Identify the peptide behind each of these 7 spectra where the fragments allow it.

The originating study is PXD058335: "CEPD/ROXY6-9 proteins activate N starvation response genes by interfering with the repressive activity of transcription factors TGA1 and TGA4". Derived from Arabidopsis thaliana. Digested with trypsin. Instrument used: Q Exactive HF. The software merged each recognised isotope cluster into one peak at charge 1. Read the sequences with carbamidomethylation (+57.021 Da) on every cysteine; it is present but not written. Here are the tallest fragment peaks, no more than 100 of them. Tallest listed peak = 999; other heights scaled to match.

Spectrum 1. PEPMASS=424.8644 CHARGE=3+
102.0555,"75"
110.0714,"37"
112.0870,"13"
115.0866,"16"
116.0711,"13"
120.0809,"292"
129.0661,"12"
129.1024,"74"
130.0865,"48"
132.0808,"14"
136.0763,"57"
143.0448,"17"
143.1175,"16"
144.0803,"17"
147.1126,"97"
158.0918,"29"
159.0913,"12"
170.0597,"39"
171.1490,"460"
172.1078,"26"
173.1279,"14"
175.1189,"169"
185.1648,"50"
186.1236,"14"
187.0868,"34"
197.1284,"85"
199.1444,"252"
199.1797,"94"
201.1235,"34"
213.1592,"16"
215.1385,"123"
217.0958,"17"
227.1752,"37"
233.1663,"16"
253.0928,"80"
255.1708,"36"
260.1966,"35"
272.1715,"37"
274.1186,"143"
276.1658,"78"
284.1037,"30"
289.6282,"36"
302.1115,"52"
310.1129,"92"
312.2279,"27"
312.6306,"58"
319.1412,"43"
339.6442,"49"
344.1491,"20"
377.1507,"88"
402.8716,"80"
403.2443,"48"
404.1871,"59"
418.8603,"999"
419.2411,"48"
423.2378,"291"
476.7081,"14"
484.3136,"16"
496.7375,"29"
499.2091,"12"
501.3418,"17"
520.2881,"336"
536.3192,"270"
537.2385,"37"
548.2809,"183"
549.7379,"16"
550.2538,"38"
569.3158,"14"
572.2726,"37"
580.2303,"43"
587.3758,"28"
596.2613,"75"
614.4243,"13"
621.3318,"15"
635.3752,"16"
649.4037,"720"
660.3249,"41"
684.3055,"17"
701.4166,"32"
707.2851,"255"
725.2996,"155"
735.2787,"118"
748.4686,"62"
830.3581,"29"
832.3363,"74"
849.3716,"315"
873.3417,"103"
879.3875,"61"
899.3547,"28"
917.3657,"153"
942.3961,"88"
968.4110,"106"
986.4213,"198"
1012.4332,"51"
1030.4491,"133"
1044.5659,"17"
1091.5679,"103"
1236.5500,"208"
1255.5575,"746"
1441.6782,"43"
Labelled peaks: 175.1189 is y1+; 276.1658 is y2+; 423.2378 is y3+; 520.2881 is y4+; 344.1491 is y5++; 917.3657 is y7+; 1030.4491 is y8+; 572.2726 is y9++; 158.0918 is y1-NH3+; 899.3547 is y7-H2O+; 1012.4332 is y8-H2O+; 735.2787 is b6-H2O+; 832.3363 is b7-H2O+; 102.0555 is a1+; 215.1385 is a2+; 418.8603 is prec-H2O+++; 112.0870 is R-NH3 immonium; 120.0809 is F immonium
Top hit: ELLTEEPFTR + a calcium ion in place of two protons (+37.947 Da) (site open)
Confidence: 0.90

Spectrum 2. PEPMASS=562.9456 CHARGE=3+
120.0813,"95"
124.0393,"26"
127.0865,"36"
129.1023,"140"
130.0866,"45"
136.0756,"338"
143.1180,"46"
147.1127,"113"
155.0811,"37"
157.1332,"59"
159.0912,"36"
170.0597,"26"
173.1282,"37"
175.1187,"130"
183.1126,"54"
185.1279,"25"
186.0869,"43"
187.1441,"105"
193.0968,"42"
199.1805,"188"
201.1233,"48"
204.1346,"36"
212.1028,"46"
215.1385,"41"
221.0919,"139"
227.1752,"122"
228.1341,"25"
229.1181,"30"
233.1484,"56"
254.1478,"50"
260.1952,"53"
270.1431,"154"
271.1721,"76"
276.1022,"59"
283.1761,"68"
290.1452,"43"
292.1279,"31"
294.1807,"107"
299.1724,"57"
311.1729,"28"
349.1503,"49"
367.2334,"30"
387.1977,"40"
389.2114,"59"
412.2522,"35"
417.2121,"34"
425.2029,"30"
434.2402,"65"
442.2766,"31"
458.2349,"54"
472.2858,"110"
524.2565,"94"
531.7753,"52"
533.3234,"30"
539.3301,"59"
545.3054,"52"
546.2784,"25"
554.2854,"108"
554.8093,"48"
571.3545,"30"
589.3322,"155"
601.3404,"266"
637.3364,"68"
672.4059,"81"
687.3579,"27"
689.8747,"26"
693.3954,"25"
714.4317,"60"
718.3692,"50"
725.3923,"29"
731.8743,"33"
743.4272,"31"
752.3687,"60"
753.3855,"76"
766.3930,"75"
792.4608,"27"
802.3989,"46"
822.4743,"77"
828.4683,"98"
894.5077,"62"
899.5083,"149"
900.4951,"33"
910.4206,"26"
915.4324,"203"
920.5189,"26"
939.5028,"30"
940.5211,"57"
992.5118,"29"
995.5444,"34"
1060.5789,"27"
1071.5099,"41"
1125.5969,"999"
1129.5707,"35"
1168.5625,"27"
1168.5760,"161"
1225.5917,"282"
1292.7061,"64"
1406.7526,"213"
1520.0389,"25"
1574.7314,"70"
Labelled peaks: 175.1187 is y1+; 387.1977 is y3+; 524.2565 is y4+; 637.3364 is y5+; 752.3687 is y6+; 915.4324 is y7+; 1071.5099 is y9+; 1168.5760 is y10+; 1225.5917 is y11+; 221.0919 is b2+; 292.1279 is b3+; 349.1503 is b4+; 753.3855 is y15-H2O++; 193.0968 is a2+; 186.0869 is GAG internal; 212.1028 is GPG internal; 228.1341 is GIG internal; 254.1478 is PGV internal; 299.1724 is GAGI internal; 311.1729 is GPGV internal; 417.2121 is PGVY internal; 136.0756 is Y immonium
Top hit: YGAGIGPGVYDIHS(fo)PR
Confidence: 0.85
Alternative assignments: something unlisted (0.15)
Mods: formylation on S14; Molecular formula: C76H111N21O23; Mass error: -0.7 ppm; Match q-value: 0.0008

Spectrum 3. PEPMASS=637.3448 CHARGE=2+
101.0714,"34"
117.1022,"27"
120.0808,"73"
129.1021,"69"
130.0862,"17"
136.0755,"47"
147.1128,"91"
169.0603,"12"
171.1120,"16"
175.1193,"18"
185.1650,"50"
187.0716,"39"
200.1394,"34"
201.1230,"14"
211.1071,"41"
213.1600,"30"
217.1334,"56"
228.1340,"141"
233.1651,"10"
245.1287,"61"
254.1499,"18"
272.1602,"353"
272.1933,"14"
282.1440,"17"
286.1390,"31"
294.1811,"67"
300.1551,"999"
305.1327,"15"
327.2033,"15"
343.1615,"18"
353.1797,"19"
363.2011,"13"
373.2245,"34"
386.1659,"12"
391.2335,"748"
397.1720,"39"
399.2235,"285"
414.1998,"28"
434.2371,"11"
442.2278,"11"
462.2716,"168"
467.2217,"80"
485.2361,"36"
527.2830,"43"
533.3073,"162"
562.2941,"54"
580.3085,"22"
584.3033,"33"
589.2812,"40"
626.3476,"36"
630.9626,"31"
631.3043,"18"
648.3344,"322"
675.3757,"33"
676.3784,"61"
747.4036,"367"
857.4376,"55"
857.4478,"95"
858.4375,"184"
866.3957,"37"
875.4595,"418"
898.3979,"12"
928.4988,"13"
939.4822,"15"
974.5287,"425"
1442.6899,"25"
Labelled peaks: 147.1128 is y1+; 294.1811 is y2+; 391.2335 is y3+; 462.2716 is y4+; 533.3073 is y5+; 648.3344 is y6+; 747.4036 is y7+; 875.4595 is y8+; 974.5287 is y9+; 187.0716 is b2+; 300.1551 is b3+; 399.2235 is b4+; 527.2830 is b5+; 626.3476 is b6+; 129.1021 is y1-H2O+; 130.0862 is y1-NH3+; 373.2245 is y3-H2O+; 631.3043 is y6-NH3+; 857.4478 is y8-H2O+; 858.4375 is y8-NH3+; 169.0603 is b2-H2O+; 282.1440 is b3-H2O+; 272.1602 is a3+; 185.1650 is IV-CO internal; 200.1394 is VQ-CO internal; 213.1600 is IV internal; 217.1334 is PF-CO internal; 228.1340 is VQ internal; 245.1287 is PF internal; 286.1390 is VDA internal; 327.2033 is VQV internal; 343.1615 is QVD internal; 414.1998 is QVDA internal; 442.2278 is VQVD internal; 101.0714 is Q immonium; 120.0808 is F immonium
Top hit: (fo)-SAIVQVDAAPFK
Confidence: 0.75
Alternative assignments: S(fo)AIVQVDAAPFK (0.10)

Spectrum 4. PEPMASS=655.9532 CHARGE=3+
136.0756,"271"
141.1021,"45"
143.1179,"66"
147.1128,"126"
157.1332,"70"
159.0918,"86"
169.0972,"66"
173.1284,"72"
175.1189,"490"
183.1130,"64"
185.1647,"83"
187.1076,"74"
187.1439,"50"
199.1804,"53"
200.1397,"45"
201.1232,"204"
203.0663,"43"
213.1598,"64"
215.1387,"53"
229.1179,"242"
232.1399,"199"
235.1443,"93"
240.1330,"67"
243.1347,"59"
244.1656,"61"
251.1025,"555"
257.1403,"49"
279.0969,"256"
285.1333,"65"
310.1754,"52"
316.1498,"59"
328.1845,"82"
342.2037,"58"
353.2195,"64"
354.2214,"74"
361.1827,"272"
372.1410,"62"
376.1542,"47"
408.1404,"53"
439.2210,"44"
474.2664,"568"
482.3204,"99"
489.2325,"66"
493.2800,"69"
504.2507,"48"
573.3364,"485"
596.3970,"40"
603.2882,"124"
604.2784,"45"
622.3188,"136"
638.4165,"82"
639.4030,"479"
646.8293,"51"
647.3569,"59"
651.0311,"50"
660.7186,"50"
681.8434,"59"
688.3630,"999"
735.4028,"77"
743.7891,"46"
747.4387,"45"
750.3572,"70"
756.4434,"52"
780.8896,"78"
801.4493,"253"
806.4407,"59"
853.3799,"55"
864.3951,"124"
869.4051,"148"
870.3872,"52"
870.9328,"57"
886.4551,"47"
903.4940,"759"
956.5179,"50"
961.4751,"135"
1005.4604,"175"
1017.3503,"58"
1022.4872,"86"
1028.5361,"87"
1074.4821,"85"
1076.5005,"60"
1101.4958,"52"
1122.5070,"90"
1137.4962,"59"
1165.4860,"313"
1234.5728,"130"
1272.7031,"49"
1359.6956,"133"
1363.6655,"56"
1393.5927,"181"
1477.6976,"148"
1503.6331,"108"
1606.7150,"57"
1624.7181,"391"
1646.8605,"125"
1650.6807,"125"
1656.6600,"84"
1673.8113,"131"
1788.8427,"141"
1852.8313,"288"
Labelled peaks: -
Top hit: none found

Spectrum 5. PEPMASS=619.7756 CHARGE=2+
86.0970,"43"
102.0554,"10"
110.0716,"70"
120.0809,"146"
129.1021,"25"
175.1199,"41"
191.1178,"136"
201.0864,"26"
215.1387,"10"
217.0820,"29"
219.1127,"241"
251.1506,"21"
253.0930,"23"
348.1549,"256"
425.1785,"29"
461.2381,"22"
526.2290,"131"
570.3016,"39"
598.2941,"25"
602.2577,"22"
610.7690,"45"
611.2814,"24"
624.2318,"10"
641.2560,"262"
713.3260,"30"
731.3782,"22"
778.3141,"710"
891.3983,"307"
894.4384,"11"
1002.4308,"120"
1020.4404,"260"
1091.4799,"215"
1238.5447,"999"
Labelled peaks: 175.1199 is y1+; 425.1785 is y3+; 526.2290 is y4+; 641.2560 is y5+; 778.3141 is y6+; 891.3983 is y7+; 1020.4404 is y8+; 1091.4799 is y9+; 219.1127 is b2+; 348.1549 is b3+; 461.2381 is b4+; 598.2941 is b5+; 713.3260 is b6+; 624.2318 is y5-NH3+; 1002.4308 is y8-H2O+; 191.1178 is a2+; 570.3016 is a5+; 610.7690 is prec-H2O++; 1238.5447 is prec+; 201.0864 is AE internal; 217.0820 is DT internal; 251.1506 is LH internal; 253.0930 is HD internal; 86.0970 is L/I immonium; 102.0554 is E immonium; 110.0716 is H immonium; 120.0809 is F immonium
Top hit: FAELHDTSM(diox)R
Confidence: 0.90
Mods: dioxidation on M9; Molecular formula: C51H79N15O19S; Mass error: -2.5 ppm; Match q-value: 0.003

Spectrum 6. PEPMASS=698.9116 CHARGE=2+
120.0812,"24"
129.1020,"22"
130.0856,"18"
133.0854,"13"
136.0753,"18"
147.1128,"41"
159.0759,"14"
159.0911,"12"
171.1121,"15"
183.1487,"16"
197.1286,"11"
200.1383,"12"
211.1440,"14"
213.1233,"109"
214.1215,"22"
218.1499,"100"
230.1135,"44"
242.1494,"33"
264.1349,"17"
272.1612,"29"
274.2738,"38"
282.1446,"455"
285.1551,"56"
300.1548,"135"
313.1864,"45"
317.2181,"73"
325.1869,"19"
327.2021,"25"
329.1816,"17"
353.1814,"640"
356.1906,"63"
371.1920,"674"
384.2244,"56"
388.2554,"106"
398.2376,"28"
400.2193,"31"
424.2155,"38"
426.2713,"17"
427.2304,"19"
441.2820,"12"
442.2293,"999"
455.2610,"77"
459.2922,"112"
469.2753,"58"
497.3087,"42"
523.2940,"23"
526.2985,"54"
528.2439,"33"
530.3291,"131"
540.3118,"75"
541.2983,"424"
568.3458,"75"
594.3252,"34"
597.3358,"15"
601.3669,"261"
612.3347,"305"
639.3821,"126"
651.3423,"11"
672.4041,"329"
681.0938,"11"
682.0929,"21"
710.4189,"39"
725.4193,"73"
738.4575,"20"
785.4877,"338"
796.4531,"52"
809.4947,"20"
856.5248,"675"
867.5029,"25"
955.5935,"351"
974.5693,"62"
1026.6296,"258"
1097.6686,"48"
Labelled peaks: 147.1128 is y1+; 218.1499 is y2+; 317.2181 is y3+; 388.2554 is y4+; 459.2922 is y5+; 530.3291 is y6+; 601.3669 is y7+; 672.4041 is y8+; 785.4877 is y9+; 856.5248 is y10+; 955.5935 is y11+; 1026.6296 is y12+; 1097.6686 is y13+; 213.1233 is b2+; 300.1548 is b3+; 371.1920 is b4+; 442.2293 is b5+; 541.2983 is b6+; 612.3347 is b7+; 725.4193 is b8+; 796.4531 is b9+; 129.1020 is y1-H2O+; 130.0856 is y1-NH3+; 200.1383 is y2-H2O+; 282.1446 is b3-H2O+; 353.1814 is b4-H2O+; 424.2155 is b5-H2O+; 594.3252 is b7-H2O+; 272.1612 is a3+; 159.0759 is AS internal; 171.1121 is AV internal; 230.1135 is ASA internal; 242.1494 is AAV internal; 285.1551 is AAAA internal; 313.1864 is AAVA internal; 327.2021 is AIAA internal; 329.1816 is SAAV internal
Top hit: (fo)-LASAAVAIAAAAAVAK
Confidence: 0.90
Mods: formylation on the N-terminus; Molecular formula: C62H109N17O19; Mass error: +0.1 ppm; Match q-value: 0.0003

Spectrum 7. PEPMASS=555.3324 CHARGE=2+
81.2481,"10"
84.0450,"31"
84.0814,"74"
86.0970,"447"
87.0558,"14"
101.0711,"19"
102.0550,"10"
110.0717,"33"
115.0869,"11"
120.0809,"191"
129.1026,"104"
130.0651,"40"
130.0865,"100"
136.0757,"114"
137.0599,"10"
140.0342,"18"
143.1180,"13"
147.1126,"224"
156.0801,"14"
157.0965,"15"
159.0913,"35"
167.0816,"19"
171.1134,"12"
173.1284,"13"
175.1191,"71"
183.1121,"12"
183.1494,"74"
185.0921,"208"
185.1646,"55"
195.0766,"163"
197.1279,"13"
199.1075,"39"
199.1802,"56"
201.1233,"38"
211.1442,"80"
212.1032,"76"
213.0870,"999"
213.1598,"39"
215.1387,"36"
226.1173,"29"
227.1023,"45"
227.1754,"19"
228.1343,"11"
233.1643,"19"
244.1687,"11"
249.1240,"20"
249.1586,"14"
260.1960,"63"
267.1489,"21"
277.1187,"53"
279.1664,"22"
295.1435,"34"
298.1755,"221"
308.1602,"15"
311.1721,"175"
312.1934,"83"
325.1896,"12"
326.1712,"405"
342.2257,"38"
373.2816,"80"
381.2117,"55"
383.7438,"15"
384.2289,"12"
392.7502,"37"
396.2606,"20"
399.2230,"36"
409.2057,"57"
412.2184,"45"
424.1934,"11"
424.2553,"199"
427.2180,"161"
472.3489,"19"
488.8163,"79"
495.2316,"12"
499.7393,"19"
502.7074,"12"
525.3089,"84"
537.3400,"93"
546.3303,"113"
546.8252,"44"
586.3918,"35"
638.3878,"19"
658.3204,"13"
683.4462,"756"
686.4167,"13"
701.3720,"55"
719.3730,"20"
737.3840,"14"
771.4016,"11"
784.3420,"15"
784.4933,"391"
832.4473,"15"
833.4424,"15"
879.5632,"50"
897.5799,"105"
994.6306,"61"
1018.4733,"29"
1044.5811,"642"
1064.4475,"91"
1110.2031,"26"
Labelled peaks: 147.1126 is y1+; 260.1960 is y2+; 373.2816 is y3+; 472.3489 is y4+; 586.3918 is y5+; 683.4462 is y6+; 342.2257 is y6++; 784.4933 is y7+; 392.7502 is y7++; 897.5799 is y8+; 994.6306 is y9+; 213.0870 is b2+; 326.1712 is b3+; 427.2180 is b4+; 737.3840 is b7+; 129.1026 is y1-H2O+; 130.0865 is y1-NH3+; 383.7438 is y7-H2O++; 879.5632 is y8-H2O+; 488.8163 is y9-H2O++; 195.0766 is b2-H2O+; 308.1602 is b3-H2O+; 409.2057 is b4-H2O+; 719.3730 is b7-H2O+; 833.4424 is b8-NH3+; 185.0921 is a2+; 298.1755 is a3+; 399.2230 is a4+; 546.3303 is prec-H2O++; 171.1134 is TP-CO internal; 183.1494 is PL-CO internal; 185.1646 is VL-CO internal; 197.1279 is LT-H2O internal; 199.1075 is TP internal; 199.1802 is LI-CO internal; 211.1442 is PL internal; 212.1032 is PN internal; 213.1598 is VL internal; 215.1387 is LT internal; 227.1754 is LI internal; 311.1721 is PNV internal; 312.1934 is PLT internal; 412.2184 is TPNV internal; 424.2553 is PNVL internal; 537.3400 is PNVLI internal; 84.0814 is K-NH3 immonium; 86.0970 is L/I immonium; 87.0558 is N immonium
Top hit: (fo)-SPLTPNVLIK
Confidence: 0.65
Alternative assignments: S(fo)PLTPNVLIK (0.25)